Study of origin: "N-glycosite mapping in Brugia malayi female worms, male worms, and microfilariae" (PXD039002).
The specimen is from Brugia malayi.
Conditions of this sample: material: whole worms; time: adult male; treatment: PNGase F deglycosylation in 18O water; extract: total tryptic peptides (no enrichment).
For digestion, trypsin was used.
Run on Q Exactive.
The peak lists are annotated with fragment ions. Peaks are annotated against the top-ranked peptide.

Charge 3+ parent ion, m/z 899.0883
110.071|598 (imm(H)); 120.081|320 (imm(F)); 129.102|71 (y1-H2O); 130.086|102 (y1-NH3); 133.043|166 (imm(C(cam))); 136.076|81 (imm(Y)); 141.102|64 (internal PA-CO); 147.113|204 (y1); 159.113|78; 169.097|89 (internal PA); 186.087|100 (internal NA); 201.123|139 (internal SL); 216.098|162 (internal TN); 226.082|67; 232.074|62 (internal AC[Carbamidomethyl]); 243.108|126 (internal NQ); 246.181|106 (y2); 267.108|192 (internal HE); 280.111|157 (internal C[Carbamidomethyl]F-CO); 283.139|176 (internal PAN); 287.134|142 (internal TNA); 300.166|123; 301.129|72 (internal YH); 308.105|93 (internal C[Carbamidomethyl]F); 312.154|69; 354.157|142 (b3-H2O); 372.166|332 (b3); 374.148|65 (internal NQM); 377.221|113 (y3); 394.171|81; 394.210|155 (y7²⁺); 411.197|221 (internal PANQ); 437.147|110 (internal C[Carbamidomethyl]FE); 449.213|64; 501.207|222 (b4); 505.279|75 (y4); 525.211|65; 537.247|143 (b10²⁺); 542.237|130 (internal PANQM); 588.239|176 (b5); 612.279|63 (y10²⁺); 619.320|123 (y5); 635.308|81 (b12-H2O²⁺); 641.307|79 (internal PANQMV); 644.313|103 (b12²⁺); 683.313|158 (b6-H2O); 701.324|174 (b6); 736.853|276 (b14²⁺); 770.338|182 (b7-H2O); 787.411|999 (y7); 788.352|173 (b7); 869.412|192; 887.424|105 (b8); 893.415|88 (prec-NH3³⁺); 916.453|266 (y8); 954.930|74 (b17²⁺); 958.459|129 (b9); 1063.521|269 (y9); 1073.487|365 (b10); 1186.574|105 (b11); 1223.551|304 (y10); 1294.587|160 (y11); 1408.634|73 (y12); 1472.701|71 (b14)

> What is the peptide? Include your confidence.
AYHESLSVADITNAC[Carbamidomethyl]FEPANQMVK
Confidence: 0.99

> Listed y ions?
y1, y2, y3, y4, y5, y7, y8, y9, y10, y11 and y12.